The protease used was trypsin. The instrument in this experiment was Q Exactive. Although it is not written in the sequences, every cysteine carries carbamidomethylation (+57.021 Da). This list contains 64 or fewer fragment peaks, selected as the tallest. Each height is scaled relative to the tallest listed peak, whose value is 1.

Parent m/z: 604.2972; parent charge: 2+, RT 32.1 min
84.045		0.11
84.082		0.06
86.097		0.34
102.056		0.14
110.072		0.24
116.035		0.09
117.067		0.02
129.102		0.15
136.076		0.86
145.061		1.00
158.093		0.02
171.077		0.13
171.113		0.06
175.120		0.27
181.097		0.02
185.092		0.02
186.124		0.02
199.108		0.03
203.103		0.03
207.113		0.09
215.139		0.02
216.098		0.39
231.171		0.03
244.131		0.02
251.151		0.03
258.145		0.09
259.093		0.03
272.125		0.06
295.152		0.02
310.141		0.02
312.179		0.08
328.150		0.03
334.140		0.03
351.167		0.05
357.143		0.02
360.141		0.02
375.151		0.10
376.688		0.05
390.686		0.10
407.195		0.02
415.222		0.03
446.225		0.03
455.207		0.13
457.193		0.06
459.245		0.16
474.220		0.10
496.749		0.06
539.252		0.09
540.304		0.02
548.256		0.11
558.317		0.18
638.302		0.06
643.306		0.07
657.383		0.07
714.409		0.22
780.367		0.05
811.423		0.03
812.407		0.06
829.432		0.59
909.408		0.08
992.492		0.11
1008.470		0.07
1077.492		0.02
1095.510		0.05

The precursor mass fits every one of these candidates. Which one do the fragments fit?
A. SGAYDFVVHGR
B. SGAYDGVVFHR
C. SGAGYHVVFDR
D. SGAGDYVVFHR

SGAYDGVVFHR, choice B. The matched b and y ions number 8 for A, 12 for B, 5 for C and 9 for D.

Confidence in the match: 99%
Fragment matches: 110.072 [imm H] | 117.067 [a2] | 136.076 [imm Y] | 145.061 [b2] | 158.093 [y1-NH3] | 175.120 [y1] | 216.098 [b3] | 272.125 [int DGV] | 295.152 [y2-NH3] | 312.179 [y2] | 415.222 [y7^2] | 459.245 [y3] | 496.749 [y8^2] | 540.304 [y4-H2O] | 558.317 [y4] | 657.383 [y5] | 714.409 [y6] | 811.423 [y7-H2O] | 812.407 [y7-NH3] | 829.432 [y7] | 992.492 [y8]